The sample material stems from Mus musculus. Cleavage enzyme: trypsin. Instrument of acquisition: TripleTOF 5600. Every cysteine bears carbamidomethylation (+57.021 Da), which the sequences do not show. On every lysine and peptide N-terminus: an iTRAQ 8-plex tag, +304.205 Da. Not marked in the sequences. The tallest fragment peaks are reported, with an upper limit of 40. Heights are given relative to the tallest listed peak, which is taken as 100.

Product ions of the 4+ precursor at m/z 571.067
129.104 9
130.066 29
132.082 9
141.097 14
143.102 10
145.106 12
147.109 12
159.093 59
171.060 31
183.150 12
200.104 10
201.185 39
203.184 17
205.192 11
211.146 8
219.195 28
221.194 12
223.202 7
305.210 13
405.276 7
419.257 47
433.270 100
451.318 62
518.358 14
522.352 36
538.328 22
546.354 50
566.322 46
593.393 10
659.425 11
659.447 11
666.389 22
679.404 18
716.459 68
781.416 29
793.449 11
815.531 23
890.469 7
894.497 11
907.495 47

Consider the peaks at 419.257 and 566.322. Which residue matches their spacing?
Spacing 147.065 -> phenylalanine (F), residue mass 147.068.

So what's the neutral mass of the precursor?
Multiplying (m/z − 1.00728) by 4 gives a neutral mass of 2280.239 Da.

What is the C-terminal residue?
That is lysine (K).

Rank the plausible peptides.
NFINNPLAQADWAAK (99%)

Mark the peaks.
159.093,imm(W)
305.210,cleaved tag
419.257,b1
451.318,y1
522.352,y2
538.328,a2
566.322,b2
593.393,y3
679.404,b3
793.449,b4
890.469,b5-NH3
894.497,y5
907.495,b5

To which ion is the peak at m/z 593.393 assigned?
At m/z 593.393: y3, corresponding to the last 3 residues (AAK), charge 1+.

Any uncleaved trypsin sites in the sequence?
No site was missed.

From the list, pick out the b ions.
b1, b2, b3, b4 and b5.